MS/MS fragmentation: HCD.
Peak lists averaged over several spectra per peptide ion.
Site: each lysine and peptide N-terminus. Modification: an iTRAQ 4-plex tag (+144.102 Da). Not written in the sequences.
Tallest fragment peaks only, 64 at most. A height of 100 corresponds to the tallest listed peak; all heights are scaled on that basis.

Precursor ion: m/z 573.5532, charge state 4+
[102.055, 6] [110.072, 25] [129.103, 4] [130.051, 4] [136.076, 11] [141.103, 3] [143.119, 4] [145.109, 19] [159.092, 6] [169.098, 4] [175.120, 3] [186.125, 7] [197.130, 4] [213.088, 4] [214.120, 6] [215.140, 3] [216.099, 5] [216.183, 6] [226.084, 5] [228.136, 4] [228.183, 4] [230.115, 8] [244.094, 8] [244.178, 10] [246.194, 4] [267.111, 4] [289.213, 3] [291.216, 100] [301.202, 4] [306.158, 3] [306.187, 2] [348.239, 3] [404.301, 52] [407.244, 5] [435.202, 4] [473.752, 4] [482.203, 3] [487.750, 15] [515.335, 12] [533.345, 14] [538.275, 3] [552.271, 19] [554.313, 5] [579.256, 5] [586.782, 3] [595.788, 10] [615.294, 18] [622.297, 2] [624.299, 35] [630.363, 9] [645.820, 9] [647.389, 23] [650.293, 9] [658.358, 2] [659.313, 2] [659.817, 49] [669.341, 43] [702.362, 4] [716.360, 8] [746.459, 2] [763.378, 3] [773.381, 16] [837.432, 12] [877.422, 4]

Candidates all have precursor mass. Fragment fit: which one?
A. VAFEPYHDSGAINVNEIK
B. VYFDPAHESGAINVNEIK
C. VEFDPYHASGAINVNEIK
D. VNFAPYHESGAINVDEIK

Select B (VYFDPAHESGAINVNEIK).

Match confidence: 99%
Assigned peaks:
* 291.216 = y1
* 404.301 = y2
* 533.345 = y3
* 647.389 = y4
* 746.459 = y5
* 244.178 = b1
* 407.244 = b2
* 554.313 = b3
* 669.341 = b4
* 837.432 = b6
* 487.750 = b7^2
* 552.271 = b8^2
* 595.788 = b9^2
* 624.299 = b10^2
* 659.817 = b11^2
* 716.360 = b12^2
* 773.381 = b13^2
* 515.335 = y3-H2O
* 630.363 = y4-NH3
* 586.782 = b9-H2O^2
* 615.294 = b10-H2O^2
* 216.183 = a1
* 141.103 = internal PA-CO
* 169.098 = internal PA
* 186.125 = internal NV-CO
* 213.088 = internal DP
* 214.120 = internal NV
* 216.099 = internal SGA
* 226.084 = internal NE-H2O
* 228.136 = internal IN
* 244.094 = internal NE
* 267.111 = internal HE
* 306.158 = internal PAH
* 435.202 = internal PAHE
* 579.256 = internal PAHESG
* 102.055 = E immonium
* 110.072 = H immonium
* 136.076 = Y immonium
* 145.109 = whole tag